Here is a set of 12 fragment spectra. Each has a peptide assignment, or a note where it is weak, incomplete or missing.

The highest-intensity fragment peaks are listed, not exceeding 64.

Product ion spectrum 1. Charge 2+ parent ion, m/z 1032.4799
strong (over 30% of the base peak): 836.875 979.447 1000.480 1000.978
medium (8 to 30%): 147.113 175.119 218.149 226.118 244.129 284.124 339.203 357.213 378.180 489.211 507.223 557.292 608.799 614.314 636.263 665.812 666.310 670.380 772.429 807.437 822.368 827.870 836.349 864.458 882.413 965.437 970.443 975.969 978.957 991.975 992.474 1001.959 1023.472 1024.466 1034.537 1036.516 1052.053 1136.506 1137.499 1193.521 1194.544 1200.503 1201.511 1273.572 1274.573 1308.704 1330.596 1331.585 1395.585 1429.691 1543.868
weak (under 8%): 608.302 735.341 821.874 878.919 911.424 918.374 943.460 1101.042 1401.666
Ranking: not identified

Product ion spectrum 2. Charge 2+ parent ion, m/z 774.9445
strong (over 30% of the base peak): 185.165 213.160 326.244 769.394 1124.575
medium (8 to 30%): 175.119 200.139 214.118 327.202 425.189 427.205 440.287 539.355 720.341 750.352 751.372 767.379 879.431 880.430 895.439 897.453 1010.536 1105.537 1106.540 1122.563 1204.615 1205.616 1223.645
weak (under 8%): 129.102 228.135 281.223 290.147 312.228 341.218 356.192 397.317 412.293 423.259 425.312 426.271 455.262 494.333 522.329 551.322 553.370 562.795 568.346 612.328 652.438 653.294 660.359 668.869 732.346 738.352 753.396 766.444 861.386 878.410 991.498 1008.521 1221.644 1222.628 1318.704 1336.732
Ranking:
1. LVIVNLQP[Oxidation]TKHDR, 0.50
2. LVIVNLQPTKH[Oxidation]DR, 0.10
The site of the modification is ambiguous.
Fragment assignments (first sequence): 175.119 (y1) | 185.165 (a2) | 200.139 (internal NL-CO) | 213.160 (b2) | 214.118 (internal VN) | 228.135 (internal NL) | 290.147 (y2) | 312.228 (internal VIV) | 326.244 (b3) | 327.202 (internal IVN) | 356.192 (internal NLQ) | 397.317 (a4) | 425.312 (b4) | 426.271 (internal VIVN) | 427.205 (y3) | 440.287 (internal IVNL) | 455.262 (internal VNLQ) | 522.329 (b5-NH3) | 539.355 (b5) | 562.795 (y9++) | 612.328 (y10++) | 652.438 (b6) | 660.359 (y11-NH3++) | 668.869 (y11++) | 769.394 (y6) | 880.430 (y7-NH3) | 897.453 (y7) | 1010.536 (y8) | 1124.575 (y9) | 1223.645 (y10) | 1336.732 (y11)

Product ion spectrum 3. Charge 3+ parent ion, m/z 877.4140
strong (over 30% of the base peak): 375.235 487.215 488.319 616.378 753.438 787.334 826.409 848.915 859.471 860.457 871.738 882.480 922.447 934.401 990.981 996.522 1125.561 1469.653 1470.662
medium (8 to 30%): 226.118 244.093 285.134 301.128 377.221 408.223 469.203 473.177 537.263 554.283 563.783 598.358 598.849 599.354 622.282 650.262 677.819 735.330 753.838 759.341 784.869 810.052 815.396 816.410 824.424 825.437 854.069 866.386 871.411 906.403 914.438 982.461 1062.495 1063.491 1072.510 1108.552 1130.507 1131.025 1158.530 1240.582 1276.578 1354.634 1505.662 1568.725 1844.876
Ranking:
1. [Carbamidomethyl]-ADKDYHFKVDNDENEHQLSLR, 0.75
Fragment assignments: 244.093 (b2) | 285.134 (internal HF) | 301.128 (internal YH) | 375.235 (y3) | 377.221 (y6++) | 469.203 (b4-H2O) | 487.215 (b4) | 488.319 (y4) | 554.283 (y9-H2O++) | 599.354 (y5-NH3) | 616.378 (y5) | 677.819 (y11++) | 735.330 (y12++) | 753.438 (y6) | 759.341 (a6) | 784.869 (y13++) | 787.334 (b6) | 848.915 (y14++) | 871.411 (prec-H2O+++) | 871.738 (prec-NH3+++) | 882.480 (y7) | 906.403 (a7) | 922.447 (y15++) | 934.401 (b7) | 982.461 (y16-NH3++) | 990.981 (y16++) | 996.522 (y8) | 1062.495 (b8) | 1063.491 (b8 isotope) | 1072.510 (y17++) | 1125.561 (y9) | 1240.582 (y10) | 1354.634 (y11) | 1469.653 (y12) | 1470.662 (y12 isotope) | 1505.662 (b12) | 1568.725 (y13)

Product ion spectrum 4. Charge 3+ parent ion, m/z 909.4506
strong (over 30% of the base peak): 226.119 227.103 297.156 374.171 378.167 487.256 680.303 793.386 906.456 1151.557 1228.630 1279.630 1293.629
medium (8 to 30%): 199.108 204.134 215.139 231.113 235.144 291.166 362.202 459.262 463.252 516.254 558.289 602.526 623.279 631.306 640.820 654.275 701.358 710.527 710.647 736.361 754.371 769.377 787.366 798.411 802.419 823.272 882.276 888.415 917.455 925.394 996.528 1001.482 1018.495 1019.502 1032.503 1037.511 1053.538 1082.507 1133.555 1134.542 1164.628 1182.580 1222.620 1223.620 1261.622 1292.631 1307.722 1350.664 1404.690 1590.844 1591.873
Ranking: no reliable match

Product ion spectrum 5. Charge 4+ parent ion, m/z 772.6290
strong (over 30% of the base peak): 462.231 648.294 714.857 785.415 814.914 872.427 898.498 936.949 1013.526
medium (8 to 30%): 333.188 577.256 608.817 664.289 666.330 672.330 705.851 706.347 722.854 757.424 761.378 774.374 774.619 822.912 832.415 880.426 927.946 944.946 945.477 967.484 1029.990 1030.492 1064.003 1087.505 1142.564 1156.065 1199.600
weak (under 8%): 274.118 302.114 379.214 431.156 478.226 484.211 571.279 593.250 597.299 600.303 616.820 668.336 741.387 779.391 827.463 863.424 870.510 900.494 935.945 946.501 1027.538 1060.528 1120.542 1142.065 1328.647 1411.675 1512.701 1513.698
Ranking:
1. GELRDTILDWEDSLP[Oxidation]DRDLALADEASR, 0.45
2. GELRDTILDW[Oxidation]EDSLPDRDLALADEASR, 0.10
The site of the modification is ambiguous.
Fragment assignments (first sequence): 274.118 (internal DW-CO) | 302.114 (internal DW) | 333.188 (y3) | 431.156 (internal DWE) | 462.231 (y4) | 571.279 (b5) | 577.256 (y5) | 600.303 (b10++) | 608.817 (y11++) | 648.294 (y6) | 666.330 (y12++) | 672.330 (b6) | 722.854 (y13++) | 757.424 (a7) | 761.378 (y7) | 779.391 (y14++) | 785.415 (b7) | 822.912 (y15++) | 832.415 (y8) | 880.426 (y16++) | 898.498 (b8) | 935.945 (y17-H2O++) | 944.946 (y17++) | 1013.526 (b9) | 1060.528 (y10) | 1199.600 (b10) | 1328.647 (b11) | 1512.701 (b13-H2O) | 1513.698 (b13-H2O isotope)

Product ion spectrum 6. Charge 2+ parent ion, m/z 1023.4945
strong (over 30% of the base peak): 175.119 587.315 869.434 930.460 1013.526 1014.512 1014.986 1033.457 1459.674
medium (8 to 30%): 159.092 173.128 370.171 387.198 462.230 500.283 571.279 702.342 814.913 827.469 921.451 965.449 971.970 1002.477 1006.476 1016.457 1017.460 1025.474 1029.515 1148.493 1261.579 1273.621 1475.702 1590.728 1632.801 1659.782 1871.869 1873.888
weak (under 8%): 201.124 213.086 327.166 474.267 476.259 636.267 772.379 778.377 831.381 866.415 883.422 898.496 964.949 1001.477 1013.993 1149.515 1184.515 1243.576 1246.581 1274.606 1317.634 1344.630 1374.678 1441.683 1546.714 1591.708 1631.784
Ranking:
1. GELRDTILDW[Oxidation]EDSLPDR, 0.75
Fragment assignments: 159.092 (W immonium) | 173.128 (internal SL-CO) | 175.119 (y1) | 201.124 (internal SL) | 213.086 (internal PD) | 370.171 (y3-NH3) | 387.198 (y3) | 500.283 (y4) | 571.279 (b5) | 587.315 (y5) | 702.342 (y6) | 831.381 (y7) | 898.496 (b8) | 921.451 (y15-H2O++) | 930.460 (y15++) | 1013.526 (b9) | 1014.986 (prec-NH3++) | 1033.457 (y8) | 1148.493 (y9) | 1243.576 (y10-H2O) | 1261.579 (y10) | 1344.630 (b11) | 1459.674 (b12) | 1475.702 (y12) | 1546.714 (b13) | 1590.728 (y13) | 1631.784 (a14) | 1632.801 (a14 isotope) | 1659.782 (b14) | 1871.869 (b16)

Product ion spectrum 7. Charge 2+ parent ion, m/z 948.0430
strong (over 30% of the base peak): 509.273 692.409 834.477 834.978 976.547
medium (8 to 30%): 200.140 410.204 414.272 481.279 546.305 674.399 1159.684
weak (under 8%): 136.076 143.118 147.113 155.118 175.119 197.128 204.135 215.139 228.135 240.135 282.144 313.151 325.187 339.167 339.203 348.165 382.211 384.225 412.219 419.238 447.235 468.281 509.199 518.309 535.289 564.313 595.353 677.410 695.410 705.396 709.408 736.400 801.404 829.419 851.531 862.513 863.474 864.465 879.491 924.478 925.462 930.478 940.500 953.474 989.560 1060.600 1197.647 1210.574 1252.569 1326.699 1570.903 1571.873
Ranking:
1. NLPPSGAVPVTGIPPH[Oxidation]VVK, 0.30
2. NLPPSGAVPVTGIPP[Oxidation]HVVK, 0.05
The site of the modification is ambiguous.
Fragment assignments (first sequence): 147.113 (y1) | 197.128 (internal VP) | 200.140 (a2) | 228.135 (b2) | 282.144 (internal PPS) | 313.151 (internal PSGA) | 325.187 (b3) | 339.167 (internal PPSG) | 348.165 (internal PPH[Oxidation]) | 410.204 (internal PPSGA) | 412.219 (internal PSGAV) | 447.235 (internal PPH[Oxidation]V) | 468.281 (internal PVTGI) | 481.279 (y4-NH3) | 509.273 (b5) | 546.305 (internal PPH[Oxidation]VV) | 595.353 (y5) | 692.409 (y6) | 736.400 (b8) | 834.477 (y17++) | 834.978 (y17++ isotope) | 862.513 (y8) | 1159.684 (y11) | 1570.903 (y16)

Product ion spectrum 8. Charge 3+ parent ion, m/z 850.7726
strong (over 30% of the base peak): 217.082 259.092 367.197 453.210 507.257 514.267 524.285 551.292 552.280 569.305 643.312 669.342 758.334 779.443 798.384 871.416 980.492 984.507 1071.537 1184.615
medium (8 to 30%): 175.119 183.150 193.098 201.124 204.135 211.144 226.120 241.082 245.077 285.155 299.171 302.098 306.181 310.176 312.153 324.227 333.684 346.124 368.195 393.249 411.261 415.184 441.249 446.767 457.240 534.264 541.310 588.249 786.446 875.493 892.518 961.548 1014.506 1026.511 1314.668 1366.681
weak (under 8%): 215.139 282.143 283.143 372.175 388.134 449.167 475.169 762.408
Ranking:
1. QGLNGVPILSEEELSLLDEFYK[Carbamidomethyl], 0.75
Fragment assignments: 183.150 (internal PI-CO) | 201.124 (internal LS) | 204.135 (y1) | 211.144 (internal PI) | 217.082 (internal SE) | 241.082 (internal EE-H2O) | 245.077 (internal DE) | 259.092 (internal EE) | 282.143 (b3-NH3) | 285.155 (internal GLN) | 299.171 (b3) | 324.227 (internal PIL) | 346.124 (internal SEE) | 367.197 (y2) | 368.195 (internal NGVP) | 372.175 (internal EEL) | 388.134 (internal EEE) | 411.261 (internal PILS) | 453.210 (b5-NH3) | 475.169 (internal SEEE) | 514.267 (y3) | 541.310 (a6) | 551.292 (b6-H2O) | 552.280 (b6-NH3) | 569.305 (b6) | 643.312 (y4) | 669.342 (internal PILSEE) | 758.334 (y5) | 762.408 (b8-NH3) | 779.443 (b8) | 871.416 (y6) | 875.493 (b9-NH3) | 892.518 (b9) | 961.548 (b10-H2O) | 984.507 (y7) | 1071.537 (y8) | 1184.615 (y9) | 1366.681 (b13)

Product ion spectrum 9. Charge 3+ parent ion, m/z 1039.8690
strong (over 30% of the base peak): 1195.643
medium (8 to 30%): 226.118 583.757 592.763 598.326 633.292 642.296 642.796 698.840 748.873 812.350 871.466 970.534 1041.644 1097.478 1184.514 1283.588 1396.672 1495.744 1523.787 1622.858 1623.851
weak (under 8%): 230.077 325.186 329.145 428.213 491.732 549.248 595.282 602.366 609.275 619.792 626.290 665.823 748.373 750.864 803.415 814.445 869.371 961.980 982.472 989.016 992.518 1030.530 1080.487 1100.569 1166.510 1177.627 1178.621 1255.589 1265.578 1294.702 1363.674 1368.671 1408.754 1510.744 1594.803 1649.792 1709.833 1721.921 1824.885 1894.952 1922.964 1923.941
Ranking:
1. DRPQEADGIDSVIVVDNVPQVGPDRLE[Carbamidomethyl]K, 0.55
2. DRPQEADGIDSVIVVDNVPQVGPDRLEK[Carbamidomethyl], 0.10
The site of the modification is ambiguous.
Fragment assignments (first sequence): 226.118 (internal PQ) | 230.077 (internal DN) | 325.186 (internal VPQ) | 329.145 (internal QEA) | 428.213 (internal VVDN) | 491.732 (b9++) | 549.248 (b10++) | 583.757 (b11-H2O++) | 592.763 (b11++) | 598.326 (y10++) | 602.366 (y4) | 626.290 (b5) | 633.292 (b12-H2O++) | 642.296 (b12++) | 642.796 (b12++ isotope) | 698.840 (b13++) | 748.373 (b14++) | 748.873 (b14++ isotope) | 803.415 (y14-NH3++) | 812.350 (b7) | 814.445 (y6) | 869.371 (b8) | 871.466 (y7) | 961.980 (b18++) | 970.534 (y8) | 982.472 (b9) | 1097.478 (b10) | 1166.510 (b11-H2O) | 1177.627 (y10-H2O) | 1178.621 (y10-NH3) | 1184.514 (b11) | 1195.643 (y10) | 1255.589 (a12) | 1265.578 (b12-H2O) | 1283.588 (b12) | 1294.702 (y11) | 1368.671 (a13) | 1396.672 (b13) | 1408.754 (y12) | 1495.744 (b14) | 1523.787 (y13) | 1594.803 (b15) | 1622.858 (y14) | 1623.851 (y14 isotope) | 1709.833 (b16) | 1721.921 (y15) | 1894.952 (a18) | 1922.964 (b18)

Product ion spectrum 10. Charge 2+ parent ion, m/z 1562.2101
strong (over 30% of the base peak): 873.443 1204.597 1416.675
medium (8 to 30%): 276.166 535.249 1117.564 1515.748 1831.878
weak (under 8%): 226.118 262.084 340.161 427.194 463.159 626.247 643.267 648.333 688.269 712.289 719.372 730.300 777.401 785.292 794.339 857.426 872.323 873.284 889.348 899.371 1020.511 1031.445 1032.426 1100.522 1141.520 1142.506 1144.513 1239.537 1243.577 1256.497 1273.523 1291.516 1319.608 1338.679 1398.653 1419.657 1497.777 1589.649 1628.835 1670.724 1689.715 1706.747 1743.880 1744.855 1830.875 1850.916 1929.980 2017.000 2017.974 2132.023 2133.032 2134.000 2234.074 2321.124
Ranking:
1. TC[Carbamidomethyl]NSPQNSTDSVSDIVPDSPFPGALGSDTR isolated at M+2, 0.99
Protein: Ubiquitin carboxyl-terminal hydrolase 10 (USP10, Q14694) | Organism: Homo sapiens
Fragment assignments: 226.118 (internal PQ) | 262.084 (b2) | 276.166 (y2) | 340.161 (internal PQN) | 427.194 (internal NSPQ) | 463.159 (b4) | 535.249 (y5) | 643.267 (internal PQNSTD) | 648.333 (y6) | 688.269 (b6) | 719.372 (y7) | 785.292 (b7-NH3) | 872.323 (b8-NH3) | 873.443 (y9) | 889.348 (b8) | 1020.511 (y10) | 1100.522 (y11-NH3) | 1117.564 (y11) | 1204.597 (y12) | 1273.523 (b12-H2O) | 1291.516 (b12) | 1319.608 (y13) | 1398.653 (y14-H2O) | 1416.675 (y14) | 1515.748 (y15) | 1589.649 (b15-NH3) | 1628.835 (y16) | 1743.880 (y17) | 1830.875 (y18) | 1831.878 (y18 isotope) | 1929.980 (y19) | 2017.000 (y20) | 2132.023 (y21) | 2133.032 (y21 isotope)

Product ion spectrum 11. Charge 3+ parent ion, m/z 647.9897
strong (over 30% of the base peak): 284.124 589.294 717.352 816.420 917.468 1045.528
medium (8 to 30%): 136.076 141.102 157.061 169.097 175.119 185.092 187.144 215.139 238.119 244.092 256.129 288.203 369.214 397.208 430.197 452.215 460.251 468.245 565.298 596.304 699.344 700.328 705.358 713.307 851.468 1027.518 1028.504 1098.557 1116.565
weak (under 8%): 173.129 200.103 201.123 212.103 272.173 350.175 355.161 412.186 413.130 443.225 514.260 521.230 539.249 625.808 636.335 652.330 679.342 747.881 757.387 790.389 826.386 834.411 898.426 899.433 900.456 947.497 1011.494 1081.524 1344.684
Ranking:
1. SSSPAPADIAQTVQED[Carbamidomethyl]LR, 0.75
Fragment assignments: 141.102 (internal PA-CO) | 157.061 (b2-H2O) | 169.097 (internal PA) | 173.129 (internal TV-CO) | 175.119 (y1) | 185.092 (internal SP) | 200.103 (internal AQ) | 201.123 (internal TV) | 238.119 (internal SPA-H2O) | 244.092 (b3-H2O) | 256.129 (internal SPA) | 284.124 (internal PAD) | 288.203 (y2) | 350.175 (y5-H2O++) | 355.161 (internal APAD) | 397.208 (internal PADI) | 412.186 (b5-H2O) | 430.197 (b5) | 443.225 (y3-NH3) | 452.215 (internal PAPAD) | 460.251 (y3) | 468.245 (internal PADIA) | 514.260 (y8-H2O++) | 565.298 (internal PAPADI) | 589.294 (y4) | 596.304 (internal PADIAQ) | 699.344 (y5-H2O) | 700.328 (y5-NH3) | 713.307 (b8) | 717.352 (y5) | 747.881 (y13-H2O++) | 816.420 (y6) | 917.468 (y7) | 1027.518 (y8-H2O) | 1028.504 (y8-NH3) | 1045.528 (y8) | 1098.557 (y9-H2O) | 1116.565 (y9) | 1344.684 (y11)

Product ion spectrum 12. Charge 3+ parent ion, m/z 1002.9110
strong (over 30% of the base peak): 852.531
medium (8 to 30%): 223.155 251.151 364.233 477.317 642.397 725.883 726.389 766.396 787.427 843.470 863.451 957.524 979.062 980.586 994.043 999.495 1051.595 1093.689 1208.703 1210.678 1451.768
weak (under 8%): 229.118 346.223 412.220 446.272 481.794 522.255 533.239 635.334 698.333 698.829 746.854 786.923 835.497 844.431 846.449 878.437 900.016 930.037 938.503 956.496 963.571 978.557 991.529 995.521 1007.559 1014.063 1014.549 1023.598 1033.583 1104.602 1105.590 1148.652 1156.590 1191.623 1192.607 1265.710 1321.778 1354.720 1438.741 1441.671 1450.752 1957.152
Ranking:
1. HLILPEK[Carbamidomethyl]YPPPTELLDLQPLPVSALR, 0.50
2. HLILPE[Carbamidomethyl]KYPPPTELLDLQPLPVSALR, 0.20
The site of the modification is ambiguous.
Fragment assignments (first sequence): 223.155 (a2) | 229.118 (internal LD) | 251.151 (b2) | 346.223 (b3-H2O) | 364.233 (b3) | 412.220 (internal PEK[Carbamidomethyl]) | 446.272 (y4) | 477.317 (b4) | 481.794 (y9-H2O++) | 522.255 (internal PPPTE) | 642.397 (y6) | 786.923 (b13++) | 787.427 (b13++ isotope) | 835.497 (y8-NH3) | 843.470 (b14++) | 852.531 (y8) | 900.016 (b15++) | 930.037 (y17++) | 957.524 (b16++) | 963.571 (y9-NH3) | 978.557 (y18++) | 979.062 (y18++ isotope) | 980.586 (y9) | 1014.063 (b17++) | 1023.598 (a8) | 1033.583 (b8-H2O) | 1051.595 (b8) | 1093.689 (y10) | 1148.652 (b9) | 1208.703 (y11) | 1265.710 (y22++) | 1321.778 (y12)

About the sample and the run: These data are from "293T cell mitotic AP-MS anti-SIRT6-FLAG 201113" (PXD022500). Source organism: Homo sapiens. Conditions of this sample: strain: HEK293T; material: cells; treatment: paclitaxel (mitotic arrest); time: mitosis; medium: DMEM with 10% fetal bovine serum; extract: anti-FLAG immunoprecipitation, in-gel digest. For digestion, trypsin was used. Precursors were fragmented using HCD; instrument: Q Exactive HF.